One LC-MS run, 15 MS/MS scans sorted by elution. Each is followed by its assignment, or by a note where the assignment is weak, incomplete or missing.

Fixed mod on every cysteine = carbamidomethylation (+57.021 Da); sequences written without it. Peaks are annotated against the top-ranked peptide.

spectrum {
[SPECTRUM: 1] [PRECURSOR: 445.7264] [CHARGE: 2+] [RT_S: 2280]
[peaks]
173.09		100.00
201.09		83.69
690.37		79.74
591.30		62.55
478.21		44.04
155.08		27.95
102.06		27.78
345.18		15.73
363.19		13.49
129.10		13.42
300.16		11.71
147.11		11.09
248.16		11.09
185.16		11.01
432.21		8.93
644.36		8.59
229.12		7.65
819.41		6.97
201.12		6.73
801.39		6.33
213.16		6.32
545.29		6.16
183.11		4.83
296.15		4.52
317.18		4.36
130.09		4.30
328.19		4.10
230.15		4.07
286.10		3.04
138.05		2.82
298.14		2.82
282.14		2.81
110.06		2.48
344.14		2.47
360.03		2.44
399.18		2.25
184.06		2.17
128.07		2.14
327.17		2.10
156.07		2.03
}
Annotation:
* 147.11 = y1 +K
* 248.16 = y2 +T
* 363.19 = y3 +S[+27.9949]
* 478.21 = y4 +D
* 591.30 = y5 +L
* 296.15 = y5++
* 690.37 = y6 +V
* 819.41 = y7 +E
* 201.09 = b2 +AE
* 300.16 = b3 +V
* 129.10 = y1-H2O
* 130.09 = y1-NH3
* 230.15 = y2-H2O
* 345.18 = y3-H2O
* 801.39 = y7-H2O
* 282.14 = b3-H2O
* 173.09 = a2
* 185.16 = int(VL-CO)
* 201.12 = int(EV-CO)
* 213.16 = int(VL)
* 229.12 = int(EV)
* 328.19 = int(VLD)
* 344.14 = int(LDS[+27.9949])
* 102.06 = Imm-E
Peptide: AEVLDS[+27.9949]TK
Estimated confidence: 0.90

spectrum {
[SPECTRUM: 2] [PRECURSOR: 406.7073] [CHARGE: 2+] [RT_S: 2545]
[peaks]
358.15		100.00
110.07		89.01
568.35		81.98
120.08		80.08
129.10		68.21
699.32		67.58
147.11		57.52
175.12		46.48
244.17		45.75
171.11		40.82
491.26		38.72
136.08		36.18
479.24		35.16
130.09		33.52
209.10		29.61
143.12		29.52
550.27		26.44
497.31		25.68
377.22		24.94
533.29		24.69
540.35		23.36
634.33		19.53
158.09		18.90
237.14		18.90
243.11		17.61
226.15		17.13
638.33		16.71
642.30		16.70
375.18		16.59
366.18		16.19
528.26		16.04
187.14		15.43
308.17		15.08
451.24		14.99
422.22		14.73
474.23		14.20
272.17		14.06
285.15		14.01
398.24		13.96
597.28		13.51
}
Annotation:
* 358.15 = y3 +HAM
* 528.26 = y5 +AV
* 642.30 = y6 +N
* 699.32 = y7 +G
* 171.11 = b2 +LG
* 285.15 = b3 +N
* 143.12 = a2
* 243.11 = int(GNA)
* 308.17 = int(AVH)
* 422.22 = int(NAVH)
* 110.07 = Imm-H
Peptide: LGNAVHAM
Estimated confidence: 0.95

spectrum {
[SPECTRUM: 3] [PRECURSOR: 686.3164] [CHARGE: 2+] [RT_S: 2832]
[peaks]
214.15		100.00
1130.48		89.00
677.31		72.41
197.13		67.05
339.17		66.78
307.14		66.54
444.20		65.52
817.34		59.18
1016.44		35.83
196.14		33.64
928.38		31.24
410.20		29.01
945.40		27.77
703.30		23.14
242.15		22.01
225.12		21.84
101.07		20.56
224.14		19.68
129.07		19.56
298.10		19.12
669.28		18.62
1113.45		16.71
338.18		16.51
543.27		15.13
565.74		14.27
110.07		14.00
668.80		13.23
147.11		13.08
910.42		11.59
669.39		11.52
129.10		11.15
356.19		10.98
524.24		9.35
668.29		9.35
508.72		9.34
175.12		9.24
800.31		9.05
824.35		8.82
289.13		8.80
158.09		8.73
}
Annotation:
* 147.11 = y1 +K
* 307.14 = y2 +C
* 444.20 = y3 +H
* 543.27 = y4 +V
* 703.30 = y5 +C
* 817.34 = y6 +N
* 945.40 = y7 +Q
* 1016.44 = y8 +A
* 508.72 = y8++
* 1130.48 = y9 +N
* 565.74 = y9++
* 242.15 = b2 +QI
* 356.19 = b3 +N
* 129.10 = y1-H2O
* 289.13 = y2-H2O
* 800.31 = y6-NH3
* 928.38 = y7-NH3
* 1113.45 = y9-NH3
* 224.14 = b2-H2O
* 225.12 = b2-NH3
* 338.18 = b3-H2O
* 339.17 = b3-NH3
* 410.20 = b4-NH3
* 910.42 = b8-H2O
* 524.24 = b9-H2O++
* 101.07 = a1
* 214.15 = a2
* 677.31 = prec-H2O++
* 298.10 = int(HC)
* 110.07 = Imm-H
Peptide: QINAQNCVHCK
Estimated confidence: 0.99

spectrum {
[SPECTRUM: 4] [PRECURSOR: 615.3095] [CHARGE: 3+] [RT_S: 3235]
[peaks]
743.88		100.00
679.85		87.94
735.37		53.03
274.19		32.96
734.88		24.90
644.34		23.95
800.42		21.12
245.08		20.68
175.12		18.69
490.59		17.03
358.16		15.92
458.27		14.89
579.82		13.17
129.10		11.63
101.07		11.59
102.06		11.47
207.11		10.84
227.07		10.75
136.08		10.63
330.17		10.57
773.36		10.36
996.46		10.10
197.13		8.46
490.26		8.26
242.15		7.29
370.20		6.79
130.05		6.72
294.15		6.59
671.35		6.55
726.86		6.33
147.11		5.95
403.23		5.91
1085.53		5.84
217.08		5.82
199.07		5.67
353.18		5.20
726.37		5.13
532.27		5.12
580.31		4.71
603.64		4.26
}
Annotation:
* 175.12 = y1 +R
* 274.19 = y2 +V
* 403.23 = y3 +E
* 532.27 = y4 +E
* 458.27 = y7++ +RKV
* 579.82 = y9++ +QD
* 644.34 = y10++ +E
* 679.85 = y11++ +A
* 743.88 = y12++ +Q
* 800.42 = y13++ +I
* 245.08 = b2 +[+27.9949]-SE
* 358.16 = b3 +I
* 671.35 = y11-NH3++
* 734.88 = y12-H2O++
* 735.37 = y12-NH3++
* 227.07 = b2-H2O
* 217.08 = a2
* 330.17 = a3
* 242.15 = int(IQ)
* 101.07 = Imm-Q
* 102.06 = Imm-E
Peptide: [+27.9949]-SEIQAEQDRKVEEVR
Estimated confidence: 0.70
Not ruled out: S[+27.9949]EIQAEQDRKVEEVR 0.20
Localization is not certain.

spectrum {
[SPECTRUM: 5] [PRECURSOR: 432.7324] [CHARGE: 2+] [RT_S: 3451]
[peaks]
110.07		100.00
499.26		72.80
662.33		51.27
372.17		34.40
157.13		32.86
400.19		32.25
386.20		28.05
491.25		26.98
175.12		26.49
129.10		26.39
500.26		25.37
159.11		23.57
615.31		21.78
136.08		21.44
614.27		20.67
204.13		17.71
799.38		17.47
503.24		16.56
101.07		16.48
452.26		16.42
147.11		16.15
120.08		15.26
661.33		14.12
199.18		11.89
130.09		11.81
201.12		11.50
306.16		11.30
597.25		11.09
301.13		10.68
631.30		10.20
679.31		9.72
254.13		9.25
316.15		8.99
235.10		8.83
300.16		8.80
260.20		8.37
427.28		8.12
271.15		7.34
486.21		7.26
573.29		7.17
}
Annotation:
* 147.11 = y1 +K
* 204.13 = y2 +G
* 661.33 = b5
* 129.10 = y1-H2O
* 130.09 = y1-NH3
* 316.15 = y3-NH3
* 254.13 = b2-H2O
* 120.08 = Imm-F
Peptide: S[+27.9949]RFLEGK
Estimated confidence: 0.20
Not ruled out: [+27.9949]-SRFLEGK 0.15; another sequence or form 0.65
Localization is not certain.

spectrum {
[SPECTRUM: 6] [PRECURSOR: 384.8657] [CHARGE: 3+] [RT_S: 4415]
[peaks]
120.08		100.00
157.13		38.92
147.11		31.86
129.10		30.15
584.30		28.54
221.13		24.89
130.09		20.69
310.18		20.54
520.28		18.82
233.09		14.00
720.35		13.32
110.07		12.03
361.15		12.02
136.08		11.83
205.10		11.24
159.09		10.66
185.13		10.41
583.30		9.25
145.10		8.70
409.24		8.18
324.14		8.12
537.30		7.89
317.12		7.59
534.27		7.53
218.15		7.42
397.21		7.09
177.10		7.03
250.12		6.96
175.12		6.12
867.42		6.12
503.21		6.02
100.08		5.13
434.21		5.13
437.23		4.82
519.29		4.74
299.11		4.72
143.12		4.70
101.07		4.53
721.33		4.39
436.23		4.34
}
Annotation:
* 147.11 = y1 +K
* 218.15 = y2 +A
* 534.27 = y4 +H[+15.9949]Y
* 720.35 = y5 +W
* 867.42 = y6 +F
* 434.21 = y6++
* 185.13 = b2 +LA
* 129.10 = y1-H2O
* 130.09 = y1-NH3
* 157.13 = a2
* 317.12 = int(H[+15.9949]Y)
* 503.21 = int(WH[+15.9949]Y)
* 110.07 = Imm-H
* 120.08 = Imm-F
* 136.08 = Imm-Y
* 159.09 = Imm-W
Peptide: LATFWH[+15.9949]YAK
Estimated confidence: 0.45
Not ruled out: LATFW[+15.9949]HYAK 0.05; another sequence or form 0.50
Localization is not certain.

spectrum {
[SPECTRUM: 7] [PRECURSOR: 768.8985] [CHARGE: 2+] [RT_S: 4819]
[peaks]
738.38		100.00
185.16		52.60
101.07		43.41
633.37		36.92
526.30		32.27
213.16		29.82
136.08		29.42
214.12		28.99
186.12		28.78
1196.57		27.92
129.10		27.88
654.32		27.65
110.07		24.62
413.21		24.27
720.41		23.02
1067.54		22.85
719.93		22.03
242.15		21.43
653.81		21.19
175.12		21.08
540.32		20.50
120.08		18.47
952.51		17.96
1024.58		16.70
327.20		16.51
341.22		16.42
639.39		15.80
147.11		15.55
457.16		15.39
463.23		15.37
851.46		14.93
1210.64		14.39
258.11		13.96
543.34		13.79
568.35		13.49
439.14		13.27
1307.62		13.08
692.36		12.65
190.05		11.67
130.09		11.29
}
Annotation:
* 147.11 = y1 +K
* 413.21 = y3 +HT[+27.9949]
* 526.30 = y4 +L
* 738.38 = y6 +PD
* 851.46 = y7 +L
* 952.51 = y8 +T
* 1067.54 = y9 +D
* 1196.57 = y10 +E
* 213.16 = b2 +VL
* 341.22 = b3 +Q
* 129.10 = y1-H2O
* 130.09 = y1-NH3
* 1307.62 = y11-NH3
* 653.81 = y11-H2O++
* 654.32 = y11-NH3++
* 185.16 = a2
* 242.15 = int(LQ)
* 463.23 = int(PDLH)
* 101.07 = Imm-Q
* 110.07 = Imm-H
Peptide: VLQEDTLPDLHT[+27.9949]K
Estimated confidence: 0.90

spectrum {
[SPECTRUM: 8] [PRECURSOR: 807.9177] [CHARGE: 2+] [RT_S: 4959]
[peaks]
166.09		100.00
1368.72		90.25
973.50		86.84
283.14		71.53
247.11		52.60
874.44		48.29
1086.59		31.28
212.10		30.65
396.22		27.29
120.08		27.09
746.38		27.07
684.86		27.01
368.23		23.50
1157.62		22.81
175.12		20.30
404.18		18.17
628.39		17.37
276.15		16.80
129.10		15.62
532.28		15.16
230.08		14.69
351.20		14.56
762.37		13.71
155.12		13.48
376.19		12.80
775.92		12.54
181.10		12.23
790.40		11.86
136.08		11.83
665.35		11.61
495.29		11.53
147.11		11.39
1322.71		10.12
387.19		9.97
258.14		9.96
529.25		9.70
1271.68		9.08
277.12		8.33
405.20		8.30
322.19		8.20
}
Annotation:
* 175.12 = y1 +R
* 376.19 = y4 +SGG
* 532.28 = y6 +GV
* 746.38 = y8 +S[+27.9949]V
* 874.44 = y9 +Q
* 973.50 = y10 +V
* 1086.59 = y11 +I
* 1157.62 = y12 +A
* 1271.68 = y13 +N
* 1368.72 = y14 +P
* 684.86 = y14++
* 247.11 = b2 +VM[+15.9949]
* 529.25 = b5 +PNA
* 212.10 = int(PN)
* 283.14 = int(PNA)
* 396.22 = int(PNAI)
* 495.29 = int(PNAIV)
Peptide: VM[+15.9949]PNAIVQS[+27.9949]VGVSGGR
Estimated confidence: 0.85
Not ruled out: another sequence or form 0.15

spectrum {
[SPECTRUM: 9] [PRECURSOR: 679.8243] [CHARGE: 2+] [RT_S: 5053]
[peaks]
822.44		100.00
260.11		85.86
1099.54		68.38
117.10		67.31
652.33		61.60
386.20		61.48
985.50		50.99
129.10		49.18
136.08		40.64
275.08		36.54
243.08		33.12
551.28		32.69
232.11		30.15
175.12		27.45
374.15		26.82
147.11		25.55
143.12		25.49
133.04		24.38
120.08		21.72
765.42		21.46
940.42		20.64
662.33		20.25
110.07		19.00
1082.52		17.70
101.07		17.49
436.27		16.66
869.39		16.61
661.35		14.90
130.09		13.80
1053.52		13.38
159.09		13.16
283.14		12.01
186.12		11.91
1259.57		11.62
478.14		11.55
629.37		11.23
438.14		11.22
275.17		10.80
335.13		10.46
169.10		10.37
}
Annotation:
* 147.11 = y1 +K
* 275.17 = y2 +Q
* 551.28 = y4 +FT[+27.9949]
* 652.33 = y5 +T
* 765.42 = y6 +L
* 822.44 = y7 +G
* 985.50 = y8 +Y
* 1099.54 = y9 +N
* 1259.57 = y10 +C
* 260.11 = b2 +VC
* 374.15 = b3 +N
* 129.10 = y1-H2O
* 130.09 = y1-NH3
* 386.20 = y3-H2O
* 1082.52 = y9-NH3
* 232.11 = a2
* 275.08 = int(CN)
* 335.13 = int(NYG)
* 438.14 = int(CNY)
* 101.07 = Imm-Q
* 120.08 = Imm-F
* 133.04 = Imm-C(cam)
* 136.08 = Imm-Y
Peptide: VCNYGLTFT[+27.9949]QK
Estimated confidence: 0.85
Not ruled out: another sequence or form 0.15

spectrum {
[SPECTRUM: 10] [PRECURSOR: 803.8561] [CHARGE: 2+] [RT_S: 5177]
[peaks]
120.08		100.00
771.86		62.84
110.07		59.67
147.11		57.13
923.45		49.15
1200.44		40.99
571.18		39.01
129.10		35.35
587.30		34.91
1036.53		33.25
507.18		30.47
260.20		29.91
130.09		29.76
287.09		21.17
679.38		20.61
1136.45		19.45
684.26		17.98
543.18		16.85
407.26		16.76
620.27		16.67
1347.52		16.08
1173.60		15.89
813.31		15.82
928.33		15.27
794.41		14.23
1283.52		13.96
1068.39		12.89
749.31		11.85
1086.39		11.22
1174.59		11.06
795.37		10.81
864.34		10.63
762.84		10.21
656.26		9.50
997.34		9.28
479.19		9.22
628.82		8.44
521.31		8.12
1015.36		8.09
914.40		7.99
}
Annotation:
* 147.11 = y1 +K
* 260.20 = y2 +I
* 407.26 = y3 +F
* 521.31 = y4 +N
* 679.38 = y6 +SA
* 794.41 = y7 +D
* 923.45 = y8 +E
* 1036.53 = y9 +L
* 1173.60 = y10 +H
* 587.30 = y10++
* 287.09 = b2 +[+27.9949]-EE
* 571.18 = b4 +M[+15.9949]H
* 684.26 = b5 +L
* 813.31 = b6 +E
* 928.33 = b7 +D
* 1015.36 = b8 +S
* 1200.44 = b10 +AN
* 1347.52 = b11 +F
* 129.10 = y1-H2O
* 130.09 = y1-NH3
* 507.18 = b4-CH4SO
* 620.27 = b5-CH4SO
* 749.31 = b6-CH4SO
* 864.34 = b7-CH4SO
* 997.34 = b8-H2O
* 1068.39 = b9-H2O
* 1136.45 = b10-CH4SO
* 1283.52 = b11-CH4SO
* 543.18 = a4
* 771.86 = prec-CH4SO++
* 110.07 = Imm-H
* 120.08 = Imm-F
Peptide: [+27.9949]-EEM[+15.9949]HLEDSANFIK
Estimated confidence: 0.85
Not ruled out: another sequence or form 0.15

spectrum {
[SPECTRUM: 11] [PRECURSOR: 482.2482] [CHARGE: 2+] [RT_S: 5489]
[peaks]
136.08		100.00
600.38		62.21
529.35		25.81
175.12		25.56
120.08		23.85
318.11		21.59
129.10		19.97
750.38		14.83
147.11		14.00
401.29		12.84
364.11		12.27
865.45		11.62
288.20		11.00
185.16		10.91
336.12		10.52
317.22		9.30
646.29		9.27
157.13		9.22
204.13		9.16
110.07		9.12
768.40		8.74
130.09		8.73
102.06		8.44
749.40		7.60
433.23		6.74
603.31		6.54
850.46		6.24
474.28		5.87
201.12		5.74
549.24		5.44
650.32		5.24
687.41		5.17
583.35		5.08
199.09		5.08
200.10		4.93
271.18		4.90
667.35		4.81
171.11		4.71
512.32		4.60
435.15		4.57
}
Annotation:
* 175.12 = y1 +R
* 288.20 = y2 +L
* 401.29 = y3 +I
* 529.35 = y4 +Q
* 600.38 = y5 +A
* 364.11 = b3 +[+27.9949]-DGY
* 435.15 = b4 +A
* 271.18 = y2-NH3
* 512.32 = y4-NH3
* 583.35 = y5-NH3
* 336.12 = a3
* 200.10 = int(AQ)
* 136.08 = Imm-Y
Peptide: [+27.9949]-DGYAQILR
Estimated confidence: 0.90

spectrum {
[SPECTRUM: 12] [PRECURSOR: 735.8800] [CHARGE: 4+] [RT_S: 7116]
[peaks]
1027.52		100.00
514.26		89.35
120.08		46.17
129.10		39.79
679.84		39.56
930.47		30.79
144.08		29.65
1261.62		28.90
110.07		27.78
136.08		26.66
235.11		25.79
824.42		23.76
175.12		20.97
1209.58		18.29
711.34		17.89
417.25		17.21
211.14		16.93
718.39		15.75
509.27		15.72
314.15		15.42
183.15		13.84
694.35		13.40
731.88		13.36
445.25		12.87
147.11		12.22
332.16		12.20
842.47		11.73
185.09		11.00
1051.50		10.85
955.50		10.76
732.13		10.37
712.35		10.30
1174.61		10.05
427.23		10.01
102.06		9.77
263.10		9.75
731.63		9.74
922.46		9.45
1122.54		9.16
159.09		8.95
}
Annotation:
* 175.12 = y1 +R
* 711.34 = y6
* 824.42 = y7 +L
* 1261.62 = y23-H2O++
* 694.35 = b7-NH3
* 731.63 = prec-NH3++++
* 102.06 = Imm-E
* 110.07 = Imm-H
* 136.08 = Imm-Y
* 731.88 = prec-NH3++++ isotope
* 732.13 = prec-NH3++++ 2nd isotope
Peptide: GTKNRPGNALEKEVES[+27.9949]IGAHLNAYSTR
Estimated confidence: 0.20
Not ruled out: GT[+27.9949]KNRPGNALEKEVESIGAHLNAYSTR 0.10; another sequence or form 0.70
Localization is not certain.

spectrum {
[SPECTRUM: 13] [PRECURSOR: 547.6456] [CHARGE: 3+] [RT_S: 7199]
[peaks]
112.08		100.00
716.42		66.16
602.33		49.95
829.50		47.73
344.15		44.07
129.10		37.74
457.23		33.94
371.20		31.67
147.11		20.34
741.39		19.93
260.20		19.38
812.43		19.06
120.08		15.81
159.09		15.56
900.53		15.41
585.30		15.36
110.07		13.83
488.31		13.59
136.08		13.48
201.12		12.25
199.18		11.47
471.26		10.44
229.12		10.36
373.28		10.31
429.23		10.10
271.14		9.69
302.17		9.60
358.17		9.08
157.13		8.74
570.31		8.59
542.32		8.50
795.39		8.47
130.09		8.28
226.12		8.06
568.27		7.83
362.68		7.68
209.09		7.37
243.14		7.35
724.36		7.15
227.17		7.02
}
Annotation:
* 147.11 = y1 +K
* 260.20 = y2 +L
* 373.28 = y3 +L
* 488.31 = y4 +D
* 302.17 = y5++ +D
* 716.42 = y6 +L
* 829.50 = y7 +I
* 900.53 = y8 +A
* 243.14 = b2 +NK
* 358.17 = b3 +D
* 471.26 = b4 +I
* 585.30 = b5 +N
* 741.39 = b6 +K[+27.9949]
* 371.20 = b6++
* 812.43 = b7 +A
* 129.10 = y1-H2O
* 130.09 = y1-NH3
* 226.12 = b2-NH3
* 568.27 = b5-NH3
* 724.36 = b6-NH3
* 362.68 = b6-NH3++
* 795.39 = b7-NH3
* 199.18 = int(IL-CO)
* 201.12 = int(DI-CO)
* 227.17 = int(IL)
* 229.12 = int(DI)
* 271.14 = int(NK[+27.9949])
* 344.15 = int(LDD)
* 457.23 = int(ILDD)
Peptide: NKDINK[+27.9949]AILDDLLK
Estimated confidence: 0.90

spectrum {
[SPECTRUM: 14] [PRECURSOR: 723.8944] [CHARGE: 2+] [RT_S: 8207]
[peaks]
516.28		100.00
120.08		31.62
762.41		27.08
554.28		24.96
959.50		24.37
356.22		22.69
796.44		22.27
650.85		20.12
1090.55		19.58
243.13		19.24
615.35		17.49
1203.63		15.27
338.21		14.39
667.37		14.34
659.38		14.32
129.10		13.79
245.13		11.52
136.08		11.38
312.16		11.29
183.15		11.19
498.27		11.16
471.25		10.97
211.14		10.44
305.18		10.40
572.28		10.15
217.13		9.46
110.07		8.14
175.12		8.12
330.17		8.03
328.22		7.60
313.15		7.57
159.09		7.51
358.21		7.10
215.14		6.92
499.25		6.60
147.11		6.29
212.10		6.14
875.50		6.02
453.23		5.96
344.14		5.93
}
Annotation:
* 147.11 = y1 +K
* 305.18 = y3 +TG
* 516.28 = y5 +PN
* 615.35 = y6 +V
* 762.41 = y7 +F
* 875.50 = y8 +I
* 243.13 = b2 +[+27.9949]-LT
* 356.22 = b3 +L
* 471.25 = b4 +D
* 129.10 = y1-H2O
* 498.27 = y5-H2O
* 499.25 = y5-NH3
* 338.21 = b3-H2O
* 453.23 = b4-H2O
* 554.28 = b5-H2O
* 667.37 = b6-H2O
* 215.14 = a2
* 328.22 = a3
* 212.10 = int(PN)
* 312.16 = int(TLD-H2O)
* 313.15 = int(PNT)
* 330.17 = int(TLD)
* 120.08 = Imm-F
Peptide: [+27.9949]-LTLDTIFVPNTGK
Estimated confidence: 0.75
Not ruled out: LT[+27.9949]LDTIFVPNTGK 0.10
Localization is not certain.

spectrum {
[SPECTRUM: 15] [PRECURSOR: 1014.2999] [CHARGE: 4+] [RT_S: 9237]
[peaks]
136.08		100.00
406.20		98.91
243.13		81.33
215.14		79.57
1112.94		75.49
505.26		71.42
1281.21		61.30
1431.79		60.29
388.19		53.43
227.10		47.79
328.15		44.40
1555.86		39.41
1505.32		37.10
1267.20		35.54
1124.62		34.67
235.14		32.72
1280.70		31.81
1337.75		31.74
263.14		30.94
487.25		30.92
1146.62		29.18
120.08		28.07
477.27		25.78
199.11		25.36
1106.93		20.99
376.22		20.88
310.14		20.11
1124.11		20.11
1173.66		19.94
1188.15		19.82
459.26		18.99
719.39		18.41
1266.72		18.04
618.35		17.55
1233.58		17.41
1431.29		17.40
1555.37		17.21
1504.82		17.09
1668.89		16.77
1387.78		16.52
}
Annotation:
* 1233.58 = y11
* 1124.11 = y20++
* 1173.66 = y21++ +V
* 1280.70 = y23++ +S[+27.9949]V
* 1387.78 = y25++ +TI
* 1431.29 = y26++ +S
* 1504.82 = y27++ +F
* 1555.37 = y28++ +T
* 243.13 = b2 +EI
* 406.20 = b3 +Y
* 505.26 = b4 +V
* 618.35 = b5 +I
* 719.39 = b6 +T
* 388.19 = b3-H2O
* 487.25 = b4-H2O
* 215.14 = a2
* 477.27 = a4
* 199.11 = int(TP)
* 227.10 = int(PE)
* 235.14 = int(YV-CO)
* 263.14 = int(YV)
* 310.14 = int(TPE-H2O)
* 328.15 = int(TPE)
* 376.22 = int(IYV)
* 120.08 = Imm-F
* 136.08 = Imm-Y
* 1124.62 = y20++ isotope
* 1281.21 = y23++ isotope
* 1505.32 = y27++ isotope
* 1555.86 = y28++ isotope
Peptide: EIYVITPETFSTIS[+27.9949]VVGLIVYVIKKYGASFGEFIDK
Estimated confidence: 0.25
Not ruled out: EIYVITPETFST[+27.9949]ISVVGLIVYVIKKYGASFGEFIDK 0.05; another sequence or form 0.70
Localization is not certain.

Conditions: The sample was obtained from Mus musculus. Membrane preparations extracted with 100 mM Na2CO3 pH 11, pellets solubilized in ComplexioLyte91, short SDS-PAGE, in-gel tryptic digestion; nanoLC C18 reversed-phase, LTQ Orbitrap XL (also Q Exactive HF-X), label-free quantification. Experimental condition: genotype: wild type; material: heart; extract: integral membrane fraction (carbonate-extracted); time: adult. For digestion, trypsin was used.